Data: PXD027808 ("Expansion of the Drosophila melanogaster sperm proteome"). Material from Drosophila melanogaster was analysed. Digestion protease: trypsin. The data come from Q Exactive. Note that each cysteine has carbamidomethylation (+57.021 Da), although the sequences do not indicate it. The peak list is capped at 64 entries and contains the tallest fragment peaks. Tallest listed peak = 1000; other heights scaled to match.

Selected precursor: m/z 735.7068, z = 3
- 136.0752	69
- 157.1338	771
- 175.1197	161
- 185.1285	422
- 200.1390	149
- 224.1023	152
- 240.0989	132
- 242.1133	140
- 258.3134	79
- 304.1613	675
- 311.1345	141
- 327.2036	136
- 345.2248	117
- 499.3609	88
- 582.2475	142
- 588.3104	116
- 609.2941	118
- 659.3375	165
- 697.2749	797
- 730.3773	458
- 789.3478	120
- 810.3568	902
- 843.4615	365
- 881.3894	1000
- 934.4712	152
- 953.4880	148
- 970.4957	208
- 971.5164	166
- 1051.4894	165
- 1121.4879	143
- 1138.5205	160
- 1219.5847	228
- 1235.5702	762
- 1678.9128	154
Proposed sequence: AIVDKDLSQPSGLAIDYDER
Probability: 99%
Mods: none; Molecular formula: C95H153N25O35; Precursor error: +1.1 ppm; Cleavages seen: 10 of 19; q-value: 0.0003; Precursor neutral mass: 2204.099 Da; Order taken from the database: A1-I2, V3-Q9, G12-L13, Y17-D18
Peaks accounted for:
- 136.0752	69 [imm Y]
- 157.1338	771 [a2]
- 175.1197	161 [y1]
- 185.1285	422 [b2]
- 200.1390	149 [?]
- 224.1023	152 [int PSG-H2O]
- 240.0989	132 [?]
- 242.1133	140 [int PSG]
- 258.3134	79 [?]
- 304.1613	675 [y2]
- 311.1345	141 [?]
- 327.2036	136 [?]
- 345.2248	117 [?]
- 499.3609	88 [?]
- 582.2475	142 [y4]
- 588.3104	116 [?]
- 609.2941	118 [y11-H2O++]
- 659.3375	165 [?]
- 697.2749	797 [y5]
- 730.3773	458 [?]
- 789.3478	120 [?]
- 810.3568	902 [y6]
- 843.4615	365 [?]
- 881.3894	1000 [y7]
- 934.4712	152 [?]
- 953.4880	148 [b9-NH3]
- 970.4957	208 [b9]
- 971.5164	166 [?]
- 1051.4894	165 [y9]
- 1121.4879	143 [y10-NH3]
- 1138.5205	160 [y10]
- 1219.5847	228 [?]
- 1235.5702	762 [y11]
- 1678.9128	154 [?]